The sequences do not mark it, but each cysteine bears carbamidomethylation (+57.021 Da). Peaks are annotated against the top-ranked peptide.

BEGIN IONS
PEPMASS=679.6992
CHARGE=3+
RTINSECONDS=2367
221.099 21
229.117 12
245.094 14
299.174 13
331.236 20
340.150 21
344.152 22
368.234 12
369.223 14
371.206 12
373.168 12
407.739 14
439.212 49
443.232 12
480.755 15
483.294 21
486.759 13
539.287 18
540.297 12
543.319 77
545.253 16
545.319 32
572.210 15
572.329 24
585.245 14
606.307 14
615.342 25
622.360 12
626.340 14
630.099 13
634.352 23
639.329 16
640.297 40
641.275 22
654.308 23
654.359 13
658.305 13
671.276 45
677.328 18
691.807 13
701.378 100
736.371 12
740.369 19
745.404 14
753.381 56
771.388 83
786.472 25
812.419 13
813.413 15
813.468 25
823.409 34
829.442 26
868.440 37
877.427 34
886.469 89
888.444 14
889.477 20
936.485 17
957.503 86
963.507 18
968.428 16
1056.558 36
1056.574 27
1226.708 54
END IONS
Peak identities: y3 at 331.236 | y5 at 543.319 | y7 at 701.378 | y8 at 829.442 | y9 at 886.469 | y10 at 957.503 | y11 at 1056.574 | b6 at 658.305 | b7 at 771.388 | b8 at 868.440 | y8-17 at 812.419 | b3-17 at 340.150 | b4-17 at 439.212 | b6-18 at 640.297 | b6-17 at 641.275 | b7-18 at 753.381 | b9-18 at 963.507 | internal VE at 229.117
Sequence: QVEVDSLPIVAGQSAPDIAK (0.99)
Formula: C89H149N23O31
Error: -1.6 ppm
Intensity explained: 47%
Bonds covered: 10 of 19
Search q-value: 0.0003
Source protein: Signal recognition particle protein (srp, A0A0H3CCF4)
Taxon: Caulobacter vibrioides
Stretches of unproven order: Q1-S6, S14-A15, P16-D17, I18-K20

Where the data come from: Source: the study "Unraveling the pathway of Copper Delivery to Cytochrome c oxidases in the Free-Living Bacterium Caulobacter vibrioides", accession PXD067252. The sample is from Caulobacter vibrioides NA1000. The sample: strain: NA1000; material: whole cells. Digestion protease: trypsin. The spectra were recorded on timsTOF Pro.